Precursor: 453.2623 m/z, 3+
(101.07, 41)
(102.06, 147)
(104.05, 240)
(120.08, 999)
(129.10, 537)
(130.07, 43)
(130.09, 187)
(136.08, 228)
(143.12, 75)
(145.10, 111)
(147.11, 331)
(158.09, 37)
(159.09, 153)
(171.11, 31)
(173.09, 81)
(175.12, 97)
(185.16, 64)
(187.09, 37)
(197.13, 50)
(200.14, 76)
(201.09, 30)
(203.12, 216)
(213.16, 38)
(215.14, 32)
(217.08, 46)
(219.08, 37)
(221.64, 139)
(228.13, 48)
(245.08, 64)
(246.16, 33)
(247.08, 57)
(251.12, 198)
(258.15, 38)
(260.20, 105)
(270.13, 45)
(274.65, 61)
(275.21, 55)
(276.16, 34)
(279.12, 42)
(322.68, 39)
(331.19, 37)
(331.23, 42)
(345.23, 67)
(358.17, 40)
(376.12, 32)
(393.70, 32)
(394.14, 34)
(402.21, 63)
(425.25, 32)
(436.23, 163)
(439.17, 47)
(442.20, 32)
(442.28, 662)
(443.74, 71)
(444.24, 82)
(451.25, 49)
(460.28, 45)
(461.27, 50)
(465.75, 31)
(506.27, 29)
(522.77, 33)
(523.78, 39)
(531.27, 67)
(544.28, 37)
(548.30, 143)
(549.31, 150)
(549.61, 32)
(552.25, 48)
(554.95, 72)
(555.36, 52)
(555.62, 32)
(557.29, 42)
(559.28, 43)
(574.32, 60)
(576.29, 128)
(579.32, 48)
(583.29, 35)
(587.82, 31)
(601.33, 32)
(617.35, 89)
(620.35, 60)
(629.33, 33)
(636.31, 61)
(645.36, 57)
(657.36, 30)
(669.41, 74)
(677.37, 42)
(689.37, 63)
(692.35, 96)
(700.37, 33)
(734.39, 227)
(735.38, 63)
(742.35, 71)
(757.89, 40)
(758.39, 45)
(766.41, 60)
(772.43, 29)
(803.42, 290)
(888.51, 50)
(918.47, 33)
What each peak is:
175.12 y1 +R
246.16 y2 +A
345.23 y3 +V
442.28 y4 +P
221.64 y4++
555.36 y5 +I
669.41 y6 +N
576.29 b4
689.37 b5 +L
803.42 b6 +N
402.21 b6++
158.09 y1-NH3
425.25 y4-NH3
393.70 b6-NH3++
548.30 b9-NH3++
101.07 immonium Q
136.08 immonium Y
Interpretation: YRQQLNIPVAR
Estimated confidence: secure, 99%
Modifications: none | Molecular formula: C60H100N20O16 | Calculated monoisotopic mass: 1356.7626 Da | Error: +1.8 ppm | Neutral mass: 1356.765 Da | Order not fixed by the main ion series: Y1-Q4
Likely also present: FMDEIKKGTDANEALK (4+), giving y1 147.11, y2 260.20, b2 279.12, y3 331.23, b3 394.14, y4 460.28, y5 574.32

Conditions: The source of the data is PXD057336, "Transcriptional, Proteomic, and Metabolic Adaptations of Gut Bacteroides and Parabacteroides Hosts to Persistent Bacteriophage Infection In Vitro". The protease here was trypsin. Acquisition: HCD on Orbitrap Exploris 480.